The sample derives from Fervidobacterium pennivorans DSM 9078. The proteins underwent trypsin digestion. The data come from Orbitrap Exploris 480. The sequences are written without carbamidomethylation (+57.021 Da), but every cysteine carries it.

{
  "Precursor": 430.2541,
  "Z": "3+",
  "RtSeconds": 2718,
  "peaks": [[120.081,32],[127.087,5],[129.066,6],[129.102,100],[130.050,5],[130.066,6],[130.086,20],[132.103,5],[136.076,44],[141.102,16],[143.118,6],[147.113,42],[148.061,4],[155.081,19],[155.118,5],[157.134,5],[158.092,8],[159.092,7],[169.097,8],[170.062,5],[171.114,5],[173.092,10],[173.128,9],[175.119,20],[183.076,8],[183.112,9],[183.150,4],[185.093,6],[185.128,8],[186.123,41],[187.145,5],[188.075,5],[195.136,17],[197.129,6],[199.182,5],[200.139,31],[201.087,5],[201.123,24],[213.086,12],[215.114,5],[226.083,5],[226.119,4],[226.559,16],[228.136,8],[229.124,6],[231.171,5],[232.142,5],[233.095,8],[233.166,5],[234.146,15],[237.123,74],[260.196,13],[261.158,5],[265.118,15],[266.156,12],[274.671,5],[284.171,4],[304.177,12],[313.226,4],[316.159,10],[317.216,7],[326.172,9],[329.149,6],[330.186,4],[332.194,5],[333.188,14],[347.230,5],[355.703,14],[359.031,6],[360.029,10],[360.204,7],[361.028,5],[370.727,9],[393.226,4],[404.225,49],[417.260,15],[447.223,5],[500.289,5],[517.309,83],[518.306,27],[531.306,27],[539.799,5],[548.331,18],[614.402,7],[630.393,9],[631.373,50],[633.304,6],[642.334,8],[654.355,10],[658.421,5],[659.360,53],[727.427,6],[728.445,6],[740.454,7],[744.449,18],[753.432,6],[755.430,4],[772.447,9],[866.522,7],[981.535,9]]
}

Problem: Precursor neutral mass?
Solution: (m/z − 1.00728) × 3 = 1287.740 Da.

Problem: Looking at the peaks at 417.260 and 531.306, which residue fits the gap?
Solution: A residue mass of 114.043, that of asparagine (N), matches the observed gap of 114.046.

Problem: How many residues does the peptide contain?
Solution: Number of residues: 11.

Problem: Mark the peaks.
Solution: 175.12 y1; 232.14 y2; 333.19 y3; 404.23 y4; 517.31 y5; 630.39 y6; 304.18 b2; 417.26 b3; 531.31 b4; 266.16 b4^2; 659.36 b5; 330.19 b5^2; 772.45 b6; 158.09 y1-NH3; 215.11 y2-NH3; 316.16 y3-NH3; 370.73 y7-H2O^2; 642.33 b5-NH3; 744.45 a6; 120.08 imm(F)

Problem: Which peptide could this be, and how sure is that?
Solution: RFINQIIATGR
Est. probability: 99%

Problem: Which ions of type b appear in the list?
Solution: b2, b3, b4, b5 and b6.

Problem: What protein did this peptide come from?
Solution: Periplasmic serine protease, Do/DeqQ family (Ferpe_1289, H9UCX6), residues 246 to 256.

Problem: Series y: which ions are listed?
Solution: y1, y2, y3, y4, y5 and y6.

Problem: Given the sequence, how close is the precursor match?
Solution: Theoretical m/z = 430.2543, thus error = -0.5 ppm.